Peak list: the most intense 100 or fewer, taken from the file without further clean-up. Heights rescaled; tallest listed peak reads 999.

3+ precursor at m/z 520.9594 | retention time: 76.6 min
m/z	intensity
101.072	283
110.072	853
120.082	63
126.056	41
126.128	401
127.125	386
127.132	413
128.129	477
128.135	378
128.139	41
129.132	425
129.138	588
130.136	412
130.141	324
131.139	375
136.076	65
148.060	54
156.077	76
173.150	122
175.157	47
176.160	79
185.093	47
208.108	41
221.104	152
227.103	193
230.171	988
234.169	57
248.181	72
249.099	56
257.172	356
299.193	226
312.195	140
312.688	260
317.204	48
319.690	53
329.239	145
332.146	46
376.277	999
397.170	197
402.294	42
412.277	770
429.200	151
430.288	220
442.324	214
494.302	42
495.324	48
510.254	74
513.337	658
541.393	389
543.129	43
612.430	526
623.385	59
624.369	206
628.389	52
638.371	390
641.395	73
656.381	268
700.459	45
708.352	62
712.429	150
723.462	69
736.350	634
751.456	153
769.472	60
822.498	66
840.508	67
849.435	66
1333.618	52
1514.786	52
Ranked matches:
#1 [TMT6plex]-S[Phospho]LPELAQHK[TMT6plex] (prob. 0.99)
Mods: a TMT 6/10/11-plex tag on the N-terminus, phosphorylation on S1 and a TMT 6/10/11-plex tag on K9
Chemical formula: C61[13C]8H116N15[15N]2O21P
Calculated monoisotopic mass: 1559.8478 Da
Explained intensity: 75%
Bond coverage: 7 of 8
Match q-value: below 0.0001
Protein: BLOC-1-related complex subunit 8 (Borcs8, Q9D6Y4)
Residues the ladder does not order: P3-E4
Peak annotations:
imm(Q) 101.072
imm(H) 110.072
reporter ion 126.128
reporter ion 127.125
reporter ion 127.132
reporter ion 128.129
reporter ion 128.135
reporter ion 128.139
reporter ion 129.132
reporter ion 129.138
reporter ion 130.136
reporter ion 130.141
reporter ion 131.139
internal-PE 227.103
tag ion 230.171
y2^2 257.172
y3-17^2 312.688
y1 376.277
b1 397.170
b2-98 412.277
y2-18 495.324
b2 510.254
y2 513.337
y3-18 623.385
y3-17 624.369
b4-98 638.371
y3 641.395
a4 708.352
y4 712.429
b4 736.350
b5-98 751.456
b6-98 822.498
b5 849.435

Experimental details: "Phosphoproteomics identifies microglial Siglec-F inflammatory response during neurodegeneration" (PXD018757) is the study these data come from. The sample under study is from Mus musculus. The sample: method: TMT labelled, phosphopeptide enrichment, LC-MS/MS. Digest: trypsin. Dissociation method: HCD.